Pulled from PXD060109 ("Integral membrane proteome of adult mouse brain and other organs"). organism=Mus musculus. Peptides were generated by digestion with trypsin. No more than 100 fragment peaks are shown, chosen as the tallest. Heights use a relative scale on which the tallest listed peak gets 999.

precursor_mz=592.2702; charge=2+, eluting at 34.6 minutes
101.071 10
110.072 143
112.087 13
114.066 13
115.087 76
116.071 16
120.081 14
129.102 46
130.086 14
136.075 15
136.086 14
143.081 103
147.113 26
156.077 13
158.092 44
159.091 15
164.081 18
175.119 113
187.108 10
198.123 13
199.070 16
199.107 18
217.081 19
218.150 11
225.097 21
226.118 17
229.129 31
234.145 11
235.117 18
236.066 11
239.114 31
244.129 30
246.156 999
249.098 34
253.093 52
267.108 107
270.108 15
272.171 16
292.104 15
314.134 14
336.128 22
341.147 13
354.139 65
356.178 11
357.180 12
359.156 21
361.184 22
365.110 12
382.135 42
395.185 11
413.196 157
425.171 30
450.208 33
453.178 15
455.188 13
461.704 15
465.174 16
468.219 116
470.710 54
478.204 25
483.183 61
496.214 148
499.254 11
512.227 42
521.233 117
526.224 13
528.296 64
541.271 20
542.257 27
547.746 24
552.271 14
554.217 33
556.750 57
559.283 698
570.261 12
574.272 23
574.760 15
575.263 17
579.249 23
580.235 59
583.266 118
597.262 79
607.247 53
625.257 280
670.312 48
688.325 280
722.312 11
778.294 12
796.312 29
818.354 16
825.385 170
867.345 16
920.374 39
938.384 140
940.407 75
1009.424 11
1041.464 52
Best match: AATDHEPTDAR
Confidence: 99%
Other possibilities: none
Modifications: none
Elemental formula: C47H74N16O20
Calculated monoisotopic mass: 1182.5265 Da
Intensity explained: 86%
Bond coverage: 10 of 10
Organism: Mus musculus
Neutral mass: 1182.526 Da
Specificity: one end was not made by the enzyme
Residues the ladder does not order: none
Peak labels: 110.072 is immonium H | 112.087 is immonium R-NH3 | 115.087 is a2 | 143.081 is b2 | 158.092 is y1-NH3 | 175.119 is y1 | 199.070 is internal-TD-H2O | 199.107 is internal-PT | 217.081 is internal-TD | 225.097 is internal-DH-CO | 226.118 is b3-H2O | 229.129 is y2-NH3 | 239.114 is internal-HE-CO | 244.129 is b3 | 246.156 is y2 | 249.098 is internal-HE-H2O | 253.093 is internal-DH | 267.108 is internal-HE | 314.134 is internal-PTD | 336.128 is internal-TDH-H2O | 341.147 is b4-H2O | 354.139 is internal-TDH | 359.156 is b4 | 361.184 is y3 | 382.135 is internal-DHE | 413.196 is y7++ | 461.704 is y8-H2O++ | 468.219 is a5 | 470.710 is y8++ | 478.204 is b5-H2O | 483.183 is internal-TDHE | 496.214 is b5 | 512.227 is y9-H2O++ | 521.233 is y9++ | 541.271 is y5-H2O | 542.257 is y5-NH3 | 547.746 is y10-H2O++ | 556.750 is y10++ | 559.283 is y5 | 583.266 is precursor-H2O++ | 597.262 is a6 | 607.247 is b6-H2O | 625.257 is b6 | 670.312 is y6-H2O | 688.325 is y6 | 722.312 is b7 | 825.385 is y7 | 920.374 is b9-H2O | 938.384 is b9 | 940.407 is y8 | 1009.424 is b10 | 1041.464 is y9